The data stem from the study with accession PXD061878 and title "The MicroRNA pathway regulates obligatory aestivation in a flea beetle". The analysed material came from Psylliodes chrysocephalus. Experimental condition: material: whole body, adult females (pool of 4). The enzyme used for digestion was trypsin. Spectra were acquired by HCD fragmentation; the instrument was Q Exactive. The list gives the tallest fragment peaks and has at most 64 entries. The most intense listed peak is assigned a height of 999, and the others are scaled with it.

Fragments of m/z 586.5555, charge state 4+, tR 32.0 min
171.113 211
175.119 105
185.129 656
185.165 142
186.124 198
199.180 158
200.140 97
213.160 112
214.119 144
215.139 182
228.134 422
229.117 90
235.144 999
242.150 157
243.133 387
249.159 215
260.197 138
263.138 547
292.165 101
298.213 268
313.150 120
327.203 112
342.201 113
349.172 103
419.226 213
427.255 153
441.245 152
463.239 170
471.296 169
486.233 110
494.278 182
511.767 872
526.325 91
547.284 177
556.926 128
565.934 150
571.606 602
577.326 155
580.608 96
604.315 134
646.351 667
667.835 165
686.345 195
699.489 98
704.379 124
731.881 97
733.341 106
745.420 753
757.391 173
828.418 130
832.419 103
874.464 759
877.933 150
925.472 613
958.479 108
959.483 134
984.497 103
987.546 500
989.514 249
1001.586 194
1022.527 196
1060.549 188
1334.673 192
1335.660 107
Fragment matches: [(235.144, "a_2"), (263.138, "b_2"), (313.150, "internal-PAGS"), (327.203, "internal-LNV"), (349.172, "y_3"), (463.239, "y_9 2+"), (486.233, "y_4"), (511.767, "y_10 2+"), (667.835, "y_14 2+"), (686.345, "y_6"), (731.881, "y_15 2+"), (757.391, "y_7"), (828.418, "y_8"), (877.933, "y_17 2+"), (925.472, "y_9"), (984.497, "y_19 2+"), (989.514, "b_19-NH3 2+"), (1022.527, "y_10"), (1334.673, "y_14")]
Leading candidate: VYLNVEYKPAGSPPAASLHSDK
ID confidence: very high, 99%
PTMs: none
Calculated mass: 2342.1907 Da
Precursor mass error: +1.0 ppm
From protein: Staphylococcal nuclease domain-containing protein 1 (PSYICH_LOCUS7864, A0A9P0CYG5)
Position in protein: 813-834
Taxon: Psylliodes chrysocephalus
Residues the ladder does not order: V1-Y2, N4-V5, E6-Y7, P9-S12, S17-L18, S20-K22
Probable second peptide in the scan: ALLEVVQSGQK, charge 2, m/z 586.34; its peaks: b_2 185.129, b_3 298.213, y_4 419.226, b_4 427.255, b_5 526.325, y_5 547.284, y_6 646.351, y_7 745.420, y_8 874.464, y_9 987.546